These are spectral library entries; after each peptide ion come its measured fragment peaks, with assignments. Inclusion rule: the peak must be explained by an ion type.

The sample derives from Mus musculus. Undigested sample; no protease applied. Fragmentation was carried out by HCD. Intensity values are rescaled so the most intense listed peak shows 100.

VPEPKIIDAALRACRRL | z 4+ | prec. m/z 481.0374
169.134 10 a2+
197.129 10 b2+
343.875 31 y9+++
399.744 11 y14++++
399.995 8 y14++++ iso1
456.268 77 y16++++
456.518 78 y16++++ iso1
500.305 9 y13+++
515.309 15 y9++
532.656 100 y14+++
572.822 8 y10++
608.021 30 y16+++
629.364 17 y11++
685.906 23 y12++
749.954 9 y13++
798.480 23 y14++
Assignment confidence: confident